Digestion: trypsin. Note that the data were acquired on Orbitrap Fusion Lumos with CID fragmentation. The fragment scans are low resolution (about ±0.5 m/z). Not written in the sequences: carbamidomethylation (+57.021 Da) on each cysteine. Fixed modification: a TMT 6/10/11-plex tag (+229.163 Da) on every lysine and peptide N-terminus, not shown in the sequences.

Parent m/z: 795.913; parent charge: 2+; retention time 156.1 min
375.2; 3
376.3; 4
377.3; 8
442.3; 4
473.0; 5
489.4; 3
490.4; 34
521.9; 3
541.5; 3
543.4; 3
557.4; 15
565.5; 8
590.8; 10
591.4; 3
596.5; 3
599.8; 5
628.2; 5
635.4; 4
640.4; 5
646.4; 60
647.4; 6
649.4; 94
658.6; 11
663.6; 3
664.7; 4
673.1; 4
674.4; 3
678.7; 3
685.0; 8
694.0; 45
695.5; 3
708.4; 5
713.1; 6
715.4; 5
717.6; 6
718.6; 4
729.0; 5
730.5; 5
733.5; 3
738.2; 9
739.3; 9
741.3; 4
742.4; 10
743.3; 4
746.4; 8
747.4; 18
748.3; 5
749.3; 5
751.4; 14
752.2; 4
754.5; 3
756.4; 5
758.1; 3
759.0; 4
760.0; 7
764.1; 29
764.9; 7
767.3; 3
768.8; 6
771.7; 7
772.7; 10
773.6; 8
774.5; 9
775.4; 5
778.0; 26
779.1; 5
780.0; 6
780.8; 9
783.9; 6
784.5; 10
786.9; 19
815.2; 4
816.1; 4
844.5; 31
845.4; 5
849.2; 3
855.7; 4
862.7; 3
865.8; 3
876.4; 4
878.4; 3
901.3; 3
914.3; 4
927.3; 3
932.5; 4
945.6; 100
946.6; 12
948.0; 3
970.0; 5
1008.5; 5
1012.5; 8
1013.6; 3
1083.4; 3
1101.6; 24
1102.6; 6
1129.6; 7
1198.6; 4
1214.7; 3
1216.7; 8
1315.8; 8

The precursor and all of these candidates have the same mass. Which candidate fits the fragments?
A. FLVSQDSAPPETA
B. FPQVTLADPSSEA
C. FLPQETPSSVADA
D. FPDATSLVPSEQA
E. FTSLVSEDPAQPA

Result: C, FLPQETPSSVADA. Looking at matched b and y ions, we get 5 for A, 5 for B, 14 for C, 3 for D and 4 for E.

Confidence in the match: 99%
Annotated peaks:
| m/z | ion |
|---|---|
| 375.2 | y4 |
| 646.4 | y7 +PSS |
| 747.4 | y8 +T |
| 876.4 | y9 +E |
| 1101.6 | y11 +PQ |
| 1214.7 | y12 +L |
| 377.3 | b1 +F |
| 490.4 | b2 +L |
| 715.4 | b4 +PQ |
| 844.5 | b5 +E |
| 945.6 | b6 +T |
| 1129.6 | b8 +PS |
| 1216.7 | b9 +S |
| 1315.8 | b10 +V |
| 1198.6 | b9-H2O |
| 786.9 | precursor-H2O^2 |
| 647.4 | y7+i |
| 748.3 | y8+i |
| 845.4 | b5+i |
| 946.6 | b6+i |
| 1102.6 | y11+i |